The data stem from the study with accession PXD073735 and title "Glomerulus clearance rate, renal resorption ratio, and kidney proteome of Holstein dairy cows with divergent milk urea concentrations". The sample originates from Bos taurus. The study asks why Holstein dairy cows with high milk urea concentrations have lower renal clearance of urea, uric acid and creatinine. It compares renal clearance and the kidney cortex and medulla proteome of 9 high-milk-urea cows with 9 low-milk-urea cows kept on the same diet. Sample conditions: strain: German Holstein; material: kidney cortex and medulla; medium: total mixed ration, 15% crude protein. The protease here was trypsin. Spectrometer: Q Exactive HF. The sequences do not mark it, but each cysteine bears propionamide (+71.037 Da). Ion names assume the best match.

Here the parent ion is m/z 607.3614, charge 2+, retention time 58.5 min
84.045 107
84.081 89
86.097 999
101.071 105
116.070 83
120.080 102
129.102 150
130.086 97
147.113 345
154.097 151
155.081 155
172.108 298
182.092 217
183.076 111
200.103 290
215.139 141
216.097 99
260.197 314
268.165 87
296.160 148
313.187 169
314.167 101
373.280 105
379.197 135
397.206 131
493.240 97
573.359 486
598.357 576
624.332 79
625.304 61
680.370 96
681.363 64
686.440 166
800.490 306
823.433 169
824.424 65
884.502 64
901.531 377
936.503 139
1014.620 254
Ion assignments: {"y1 +K": 147.11, "y2 +L": 260.20, "y3 +I": 373.28, "y5 +GE(me)": 573.36, "y6 +I": 686.44, "y7 +N": 800.49, "y8 +T": 901.53, "y9 +L": 1014.62, "b2 +QA": 200.10, "b3 +L": 313.19, "y1-H2O": 129.10, "y1-NH3": 130.09, "y8-NH3": 884.50, "b2-H2O": 182.09, "b2-NH3": 183.08, "b3-NH3": 296.16, "b4-NH3": 397.21, "b6-NH3": 624.33, "b7-H2O": 680.37, "b8-H2O": 823.43, "a1": 101.07, "a2": 172.11, "parent-H2O++": 598.36, "LT internal": 215.14, "TN internal": 216.10, "imm. Q-NH3": 84.05, "imm. K-NH3": 84.08, "imm. L/I": 86.10}
Top candidate: QALTNIGE(me)ILK (0.90)
Chemical formula: C54H96N14O17; Calculated monoisotopic mass: 1212.7078 Da; Precursor mass error: +0.4 ppm; Intensity explained: 84%; Bonds covered: 8 of 10; Residues whose order the peaks leave open: Q1-A2, G7-E8